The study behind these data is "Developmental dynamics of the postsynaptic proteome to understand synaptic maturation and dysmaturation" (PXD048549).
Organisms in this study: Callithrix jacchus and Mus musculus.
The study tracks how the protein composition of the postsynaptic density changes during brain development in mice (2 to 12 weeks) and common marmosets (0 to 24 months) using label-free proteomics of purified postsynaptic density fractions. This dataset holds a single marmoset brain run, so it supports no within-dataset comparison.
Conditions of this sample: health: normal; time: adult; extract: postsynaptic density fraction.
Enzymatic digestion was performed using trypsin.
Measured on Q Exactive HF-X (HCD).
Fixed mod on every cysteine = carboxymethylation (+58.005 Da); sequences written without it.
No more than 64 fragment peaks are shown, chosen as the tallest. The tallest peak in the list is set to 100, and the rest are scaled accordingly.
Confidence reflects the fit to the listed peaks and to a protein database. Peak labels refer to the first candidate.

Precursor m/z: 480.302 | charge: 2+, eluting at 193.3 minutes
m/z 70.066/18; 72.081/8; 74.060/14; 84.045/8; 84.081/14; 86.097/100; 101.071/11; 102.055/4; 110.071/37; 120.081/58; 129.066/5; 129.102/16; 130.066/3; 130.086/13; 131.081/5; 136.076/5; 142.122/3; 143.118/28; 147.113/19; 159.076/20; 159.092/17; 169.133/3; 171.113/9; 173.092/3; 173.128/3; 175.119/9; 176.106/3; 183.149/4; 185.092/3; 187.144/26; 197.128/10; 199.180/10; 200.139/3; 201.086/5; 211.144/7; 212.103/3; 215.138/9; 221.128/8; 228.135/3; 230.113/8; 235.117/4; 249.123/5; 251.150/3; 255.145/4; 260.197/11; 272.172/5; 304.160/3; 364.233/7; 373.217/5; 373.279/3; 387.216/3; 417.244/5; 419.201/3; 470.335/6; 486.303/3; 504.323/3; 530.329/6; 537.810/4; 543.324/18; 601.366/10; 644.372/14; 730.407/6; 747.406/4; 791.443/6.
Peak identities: {"y1 +K": 147.11, "y2 +L": 260.20, "y3 +L": 373.28, "y4 +M": 504.32, "b2 +LT": 215.14, "y1-H2O": 129.10, "y1-NH3": 130.09, "b2-H2O": 197.13, "a2": 187.14, "imm T": 74.06, "imm Q-NH3": 84.05, "imm K-NH3": 84.08, "imm L/I": 86.10, "imm Q": 101.07}
Best hit: LTQIMLLK
Probability: 0.99
Other possibilities: n/a
Mods: none
Chemical formula: C44H82N10O11S
Calculated monoisotopic mass: 958.5885 Da
Cleavages seen: 5 of 7
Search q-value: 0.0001
Order not fixed by the main ion series: L1-T2, Q3-I4